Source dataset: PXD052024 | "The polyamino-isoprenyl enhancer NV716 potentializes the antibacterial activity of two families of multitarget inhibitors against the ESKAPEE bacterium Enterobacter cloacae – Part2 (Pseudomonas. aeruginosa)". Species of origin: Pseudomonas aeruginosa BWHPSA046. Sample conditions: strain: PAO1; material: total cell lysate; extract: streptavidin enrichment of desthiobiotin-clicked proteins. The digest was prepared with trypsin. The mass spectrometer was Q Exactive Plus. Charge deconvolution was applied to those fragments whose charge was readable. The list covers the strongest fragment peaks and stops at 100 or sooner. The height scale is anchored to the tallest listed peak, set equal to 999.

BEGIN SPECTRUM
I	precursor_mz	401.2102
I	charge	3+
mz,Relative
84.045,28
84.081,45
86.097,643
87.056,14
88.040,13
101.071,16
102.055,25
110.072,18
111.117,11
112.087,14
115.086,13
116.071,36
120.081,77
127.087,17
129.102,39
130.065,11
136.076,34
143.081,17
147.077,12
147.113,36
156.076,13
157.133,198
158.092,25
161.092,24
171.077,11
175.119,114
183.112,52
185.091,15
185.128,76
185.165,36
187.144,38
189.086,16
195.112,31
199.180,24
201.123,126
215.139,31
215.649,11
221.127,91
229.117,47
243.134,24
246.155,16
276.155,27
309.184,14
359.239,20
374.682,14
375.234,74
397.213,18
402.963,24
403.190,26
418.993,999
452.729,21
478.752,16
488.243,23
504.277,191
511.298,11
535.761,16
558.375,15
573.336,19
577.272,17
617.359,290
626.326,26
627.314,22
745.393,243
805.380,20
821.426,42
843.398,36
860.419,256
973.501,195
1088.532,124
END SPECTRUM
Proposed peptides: {"LDIDGEEVRR": "99%"}
PTMs: none; Mass error: -0.9 ppm; Backbone bonds with an ion: 6 of 9; From protein: Flavohemoprotein (hmp, Q9I0H4); Residues: 196-205; Protein's organism: Pseudomonas aeruginosa
Fragment ions:
175.119 → y1+
215.649 → y3++
745.393 → y6+
860.419 → y7+
973.501 → y8+
1088.532 → y9+
229.117 → b2+
158.092 → y1-NH3+
843.398 → y7-NH3+
535.761 → y9-H2O++
201.123 → a2+
84.045 → immonium E-H2O
86.097 → immonium L/I
88.040 → immonium D
102.055 → immonium E
112.087 → immonium R-NH3